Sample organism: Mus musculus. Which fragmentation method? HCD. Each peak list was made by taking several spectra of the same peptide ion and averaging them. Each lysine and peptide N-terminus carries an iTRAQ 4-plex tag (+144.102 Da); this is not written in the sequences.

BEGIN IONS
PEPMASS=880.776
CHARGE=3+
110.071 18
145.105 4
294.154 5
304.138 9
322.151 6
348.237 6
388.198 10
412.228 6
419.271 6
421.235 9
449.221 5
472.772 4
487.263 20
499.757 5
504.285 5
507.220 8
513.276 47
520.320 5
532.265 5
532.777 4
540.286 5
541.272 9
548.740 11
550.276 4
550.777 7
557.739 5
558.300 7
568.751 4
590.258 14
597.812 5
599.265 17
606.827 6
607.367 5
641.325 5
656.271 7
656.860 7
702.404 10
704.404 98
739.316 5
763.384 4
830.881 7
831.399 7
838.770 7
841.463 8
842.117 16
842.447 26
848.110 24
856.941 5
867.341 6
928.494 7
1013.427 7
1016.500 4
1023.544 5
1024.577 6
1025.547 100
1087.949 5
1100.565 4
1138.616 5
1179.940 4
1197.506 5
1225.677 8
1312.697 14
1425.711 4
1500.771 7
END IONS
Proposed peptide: SSS(+79.97)VATQQTTLSSIPSHPSTAGK
Match confidence: 0.45
Lower-ranked matches: SS(+79.97)SVATQQTTLSSIPSHPSTAGK (0.35); S(+79.97)SSVATQQTTLSSIPSHPSTAGK (0.15)
Positional isomers that this scan does not fully resolve.
Interpreted peaks, assuming the first: y2 +GK = 348.24, y3 +A = 419.27, y4 +T = 520.32, y6 +PS = 704.40, y7 +H = 841.46, y7²⁺ = 421.24, y8 +S = 928.49, y9 +P = 1025.55, y9²⁺ = 513.28, y10 +I = 1138.62, y11 +S = 1225.68, y12 +S = 1312.70, y12²⁺ = 656.86, b5 = 656.27, b8 +TQQ = 1013.43, y7-H2O²⁺ = 412.23, b3-H3PO4 = 388.20, b4-H3PO4 = 487.26, b5-H3PO4 = 558.30, b6-H2O = 739.32, b9-H3PO4 = 1016.50, b10-H2O = 1197.51, precursor-H3PO4³⁺ = 848.11, int. PSH-H2O = 304.14, int. PSH = 322.15, imm(H) = 110.07, whole tag = 145.11